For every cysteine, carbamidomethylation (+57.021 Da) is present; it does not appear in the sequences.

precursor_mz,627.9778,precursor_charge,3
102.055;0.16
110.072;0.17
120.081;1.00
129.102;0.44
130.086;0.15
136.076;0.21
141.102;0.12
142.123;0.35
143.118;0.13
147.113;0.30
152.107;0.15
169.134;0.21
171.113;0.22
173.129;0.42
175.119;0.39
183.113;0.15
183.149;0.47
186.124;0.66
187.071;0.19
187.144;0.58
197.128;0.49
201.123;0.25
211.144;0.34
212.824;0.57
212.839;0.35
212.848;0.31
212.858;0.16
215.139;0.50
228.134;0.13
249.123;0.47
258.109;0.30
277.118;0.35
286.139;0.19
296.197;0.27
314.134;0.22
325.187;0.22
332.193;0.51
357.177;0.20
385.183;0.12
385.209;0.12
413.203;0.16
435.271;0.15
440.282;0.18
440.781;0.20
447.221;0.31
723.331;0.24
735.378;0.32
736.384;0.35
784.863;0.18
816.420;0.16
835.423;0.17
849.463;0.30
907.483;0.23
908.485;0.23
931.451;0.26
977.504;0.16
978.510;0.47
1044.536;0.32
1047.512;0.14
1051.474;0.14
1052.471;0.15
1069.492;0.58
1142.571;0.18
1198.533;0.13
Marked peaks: y1 +K (147.113); y3 +GQ (332.193); y4 +D (447.221); y6 +FE (723.331); y9 +PVQ (1047.512); y10 +E[Cation:Na] (1198.533); y14^2 (784.863); b2 +LT (215.139); b8 (835.423); y1-H2O (129.102); y1-NH3 (130.086); b2-H2O (197.128); b3-H2O (296.197); b11-NH3 (1142.571); a2 (187.144); int(ADA) (258.109); int(VAD) (286.139); int(PVQ) (325.187); int(VADA) (357.177); immonium E (102.055); immonium F (120.081)
Hits:
  LTVADALEPVQFEDGQK + a sodium ion in place of a proton (+21.982 Da) (site open) (prob. 0.90)

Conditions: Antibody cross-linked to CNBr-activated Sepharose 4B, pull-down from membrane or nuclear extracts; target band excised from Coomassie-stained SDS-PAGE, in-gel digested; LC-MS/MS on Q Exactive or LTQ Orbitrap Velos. Sample details: material: SDS-PAGE gel band of immunoprecipitate; treatment: immunoprecipitation with monoclonal antibody; extract: antibody pull-down, in-gel digest. Protein digestion was performed with trypsin. Tandem mass spectra were obtained by HCD.